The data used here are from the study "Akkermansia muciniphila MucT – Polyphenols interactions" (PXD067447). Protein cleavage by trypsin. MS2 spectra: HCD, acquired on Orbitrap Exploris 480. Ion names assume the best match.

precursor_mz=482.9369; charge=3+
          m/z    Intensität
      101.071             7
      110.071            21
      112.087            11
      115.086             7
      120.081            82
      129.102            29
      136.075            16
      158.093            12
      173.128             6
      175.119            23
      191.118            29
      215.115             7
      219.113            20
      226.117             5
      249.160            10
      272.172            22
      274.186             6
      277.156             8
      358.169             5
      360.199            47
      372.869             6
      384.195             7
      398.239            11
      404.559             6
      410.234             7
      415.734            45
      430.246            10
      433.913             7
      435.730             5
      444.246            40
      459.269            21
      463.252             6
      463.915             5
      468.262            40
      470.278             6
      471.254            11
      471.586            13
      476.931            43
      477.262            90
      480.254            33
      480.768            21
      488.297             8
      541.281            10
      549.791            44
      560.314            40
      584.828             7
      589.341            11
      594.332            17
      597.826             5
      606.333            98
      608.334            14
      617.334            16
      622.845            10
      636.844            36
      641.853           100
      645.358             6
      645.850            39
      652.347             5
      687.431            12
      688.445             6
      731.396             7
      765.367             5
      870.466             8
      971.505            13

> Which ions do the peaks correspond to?
175.119 -> y1+ | 360.199 -> y4+ | 459.269 -> y5+ | 560.314 -> y6+ | 415.734 -> y9++ | 480.254 -> y10++ | 410.234 -> y12+++ | 433.913 -> y13+++ | 219.113 -> b2+ | 488.297 -> b4+ | 617.334 -> b5+ | 444.246 -> b8++ | 608.334 -> b12++ | 636.844 -> b13++ | 158.093 -> y1-NH3+ | 215.115 -> y2-NH3+ | 471.254 -> y10-H2O++ | 549.791 -> y11-NH3++ | 606.333 -> y12-NH3++ | 641.853 -> y13-NH3++ | 870.466 -> b8-NH3+ | 435.730 -> b8-NH3++ | 971.505 -> b9-NH3+ | 191.118 -> a2+ | 476.931 -> parent-H2O+++ | 477.262 -> parent-NH3+++ | 112.087 -> immonium R-NH3 | 120.081 -> immonium F

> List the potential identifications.
FAIREGGRTVGAGR
ID confidence: 99%